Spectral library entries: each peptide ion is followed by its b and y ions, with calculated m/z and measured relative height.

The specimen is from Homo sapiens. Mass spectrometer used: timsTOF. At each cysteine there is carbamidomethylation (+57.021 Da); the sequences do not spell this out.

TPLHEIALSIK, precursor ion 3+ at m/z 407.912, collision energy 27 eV
```
312.1918,289 b3
347.2289,999 y3
449.2507,248 b4
455.7715,474 y8^2
460.3130,584 y4
512.3135,670 y9^2
531.3501,744 y5
560.8398,300 y10^2
578.2933,418 b5
644.4341,762 y6
691.3774,211 b6
762.4145,370 b7
773.4767,929 y7
910.5356,126 y8
962.5306,122 b9
1023.6197,233 y9
```

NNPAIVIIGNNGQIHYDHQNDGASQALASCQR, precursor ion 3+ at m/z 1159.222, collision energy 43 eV
```
609.3355,989 b6
734.3614,494 y6
835.5036,433 b8
879.3846,463 y16^2
1305.6909,700 b13
1321.0814,999 y24^2
1377.6176,412 y13
```

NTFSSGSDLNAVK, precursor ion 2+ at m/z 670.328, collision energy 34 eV
```
216.0979,345 b2
363.1663,566 b3
431.2613,181 y4
450.1983,424 b4
537.2303,504 b5
544.3453,331 y5
659.3723,265 y6
681.2839,128 b7
746.4043,358 y7
796.3108,234 b8
803.4258,888 y8
890.4578,999 y9
977.4898,831 y10
1023.4378,110 b10
1094.4749,243 b11
1124.5582,504 y11
1193.5433,203 b12
```

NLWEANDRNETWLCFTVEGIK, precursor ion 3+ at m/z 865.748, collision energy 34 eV
```
317.2183,486 y3
414.2136,486 b3
446.2609,422 y4
543.2562,403 b4
545.3293,614 y5
614.2933,788 b5
646.3770,687 y6
728.3362,999 b6
793.4454,614 y7
876.9406,623 y14^2
953.4761,330 y8
991.4755,917 y16^2
1026.9940,953 y17^2
1066.5602,358 y9
1091.5153,513 y18^2
1184.5549,788 y19^2
1225.0657,422 b20^2
1343.5974,348 b11
1353.6871,211 y11
1482.7297,495 y12
```

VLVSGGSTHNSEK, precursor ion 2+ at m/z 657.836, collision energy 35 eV
```
213.1598,999 b2
363.1874,579 y3
456.2816,440 b5
477.2303,309 y4
614.2892,559 y5
802.3690,868 y7
859.3904,315 y8
916.4119,381 y9
1003.4439,979 y10
1102.5123,506 y11
1215.5964,204 y12
```

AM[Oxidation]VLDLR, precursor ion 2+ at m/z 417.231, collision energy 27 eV
```
288.2030,200 y2
318.1482,182 b3
403.2299,372 y3
516.3140,279 y4
615.3824,999 y5
762.4178,95 y6
```

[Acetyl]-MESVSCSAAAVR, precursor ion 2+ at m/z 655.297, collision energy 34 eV
```
274.1874,248 y2
303.1009,999 b2
390.1329,212 b3
416.2616,223 y4
487.2987,377 y5
489.2014,396 b4
574.3307,451 y6
576.2334,380 b5
734.3614,341 y7
821.3934,707 y8
920.4619,223 y9
965.3703,102 b9
1007.4938,259 y10
1136.5365,217 y11
```

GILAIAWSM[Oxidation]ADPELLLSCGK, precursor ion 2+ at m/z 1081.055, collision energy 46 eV
```
355.2340,474 b4
451.1969,469 y4
468.3181,459 b5
539.3552,347 b6
564.2810,999 y5
677.3651,362 y6
725.4344,311 b7
790.4492,168 y7
812.4665,250 b8
919.4918,398 y8
959.5019,530 b9
1016.5445,449 y9
1030.5391,138 b10
1131.5714,311 y10
1145.5659,306 b11
1202.6085,362 y11
1242.6188,184 b12
1349.6439,229 y12
1371.6613,260 b13
1436.6760,199 y13
1484.7454,143 b14
1597.8295,138 b15
1622.7552,173 y14
1693.7924,270 y15
```

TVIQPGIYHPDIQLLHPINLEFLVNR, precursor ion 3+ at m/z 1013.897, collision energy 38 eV
```
201.1234,491 b2
314.2074,711 b3
442.2660,660 b4
539.3188,821 b5
596.3402,440 b6
648.3828,423 y5
676.3777,610 y11^2
709.4243,457 b7
777.4254,618 y6
789.4617,457 y13^2
844.9722,517 b15^2
872.4876,406 b8
913.5016,745 b16^2
1004.5524,432 y8
1009.5466,398 b9
1016.0729,982 y17^2
1075.5914,322 b19^2
1084.6024,288 y18^2
1117.6365,322 y9
1166.1340,440 y19^2
1214.6892,390 y10
1221.6262,474 b11
1299.7131,999 y22^2
1326.7311,779 b23^2
1363.7424,754 y23^2
1688.9370,525 b15
```

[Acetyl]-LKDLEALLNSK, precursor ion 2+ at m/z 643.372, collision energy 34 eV
```
234.1448,196 y2
284.1969,203 b2
348.1877,352 y3
399.2238,338 b3
461.2718,180 y4
512.3079,92 b4
574.3559,172 y5
641.3505,116 b5
645.3930,123 y6
712.3876,113 b6
774.4356,262 y7
825.4716,170 b7
887.5197,187 y8
938.5557,222 b8
1002.5466,999 y9
1052.5986,156 b9
1130.6416,130 y10
```

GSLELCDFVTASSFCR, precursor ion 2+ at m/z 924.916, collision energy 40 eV
```
258.1448,120 b3
335.1496,152 y2
387.1874,356 b4
482.2180,291 y3
500.2715,701 b5
569.2501,207 y4
656.2820,556 y5
660.3021,359 b6
727.3192,369 y6
775.3291,278 b7
828.3669,999 y7
922.3975,291 b8
927.4353,466 y8
1021.4659,194 b9
1074.5037,278 y9
1122.5135,100 b10
1189.5306,175 y10
1193.5507,252 b11
1280.5828,81 b12
1349.5613,401 y11
1367.6147,236 b13
1462.6454,142 y12
1674.7139,271 b15
```

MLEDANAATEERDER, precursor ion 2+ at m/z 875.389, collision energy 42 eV
```
304.1616,714 y2
419.1885,820 y3
704.3322,868 y5
745.3185,654 b7
917.4033,690 b9
1175.4885,797 b11
1190.5397,630 y10
1446.6166,999 b13
1575.6592,619 b14
```

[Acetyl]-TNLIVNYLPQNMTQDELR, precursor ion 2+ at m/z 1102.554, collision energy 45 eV
```
258.1085,299 b2
288.2030,114 y2
371.1925,999 b3
417.2456,207 y3
484.2766,590 b4
532.2725,236 y4
583.3450,375 b5
660.3311,417 y5
697.3879,548 b6
761.3788,717 y6
860.4512,712 b7
892.4193,228 y7
973.5353,392 b8
1006.4622,177 y8
1070.5880,354 b9
1231.5736,590 y10
1344.6576,143 y11
1443.7301,266 b12
1507.7209,253 y12
1621.7639,245 y13
```